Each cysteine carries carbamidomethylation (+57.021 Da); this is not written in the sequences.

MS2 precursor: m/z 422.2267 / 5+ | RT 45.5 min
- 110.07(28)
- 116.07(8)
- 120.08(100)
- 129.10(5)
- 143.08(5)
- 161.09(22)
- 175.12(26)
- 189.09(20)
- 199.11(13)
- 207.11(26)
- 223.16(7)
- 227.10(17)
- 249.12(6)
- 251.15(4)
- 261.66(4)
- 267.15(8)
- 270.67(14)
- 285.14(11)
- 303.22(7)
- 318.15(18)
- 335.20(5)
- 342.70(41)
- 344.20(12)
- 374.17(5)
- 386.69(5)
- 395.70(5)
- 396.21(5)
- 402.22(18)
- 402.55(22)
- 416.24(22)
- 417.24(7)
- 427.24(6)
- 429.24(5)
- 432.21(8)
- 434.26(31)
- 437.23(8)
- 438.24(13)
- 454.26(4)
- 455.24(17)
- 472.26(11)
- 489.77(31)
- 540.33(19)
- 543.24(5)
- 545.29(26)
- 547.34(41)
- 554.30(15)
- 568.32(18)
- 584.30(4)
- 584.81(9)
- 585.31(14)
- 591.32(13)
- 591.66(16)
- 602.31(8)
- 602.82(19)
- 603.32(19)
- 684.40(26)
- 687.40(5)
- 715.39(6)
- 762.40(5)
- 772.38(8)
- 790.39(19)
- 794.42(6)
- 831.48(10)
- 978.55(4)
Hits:
* TSFPGRGSIPEFFHIMKR [high]
Modified residues: none | Formula: C97H147N27O24S | Intensity explained: 76% | Bonds covered: 12 of 17 | Observed mass: 2106.097 Da | Residues the ladder does not order: T1-S2, P4-S8
Annotation: 175.12 (y1) | 303.22 (y2) | 434.26 (y3) | 547.34 (y4) | 684.40 (y5) | 342.70 (y5 2+) | 831.48 (y6) | 416.24 (y6 2+) | 978.55 (y7) | 489.77 (y7 2+) | 554.30 (y8 2+) | 602.82 (y9 2+) | 402.22 (y9 3+) | 591.32 (y15 3+) | 189.09 (b2) | 790.39 (b8) | 395.70 (b8 2+) | 545.29 (y8-H2O 2+) | 318.15 (b3-H2O) | 772.38 (b8-H2O) | 386.69 (b8-H2O 2+) | 161.09 (a2) | 199.11 (internal PE-CO) | 223.16 (internal HI-CO) | 227.10 (internal PE) | 251.15 (internal HI) | 285.14 (internal FH) | 374.17 (internal PEF) | 432.21 (internal FFH) | 455.24 (internal PGRGS) | 568.32 (internal PGRGSI) | 110.07 (imm H) | 120.08 (imm F) | 402.55 (y9 3+ 13C) | 591.66 (y15 3+ 13C) | 603.32 (y9 2+ 13C)

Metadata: In terms of species, the sample is from Homo sapiens. Proteolysis: trypsin. Precursors were fragmented using HCD.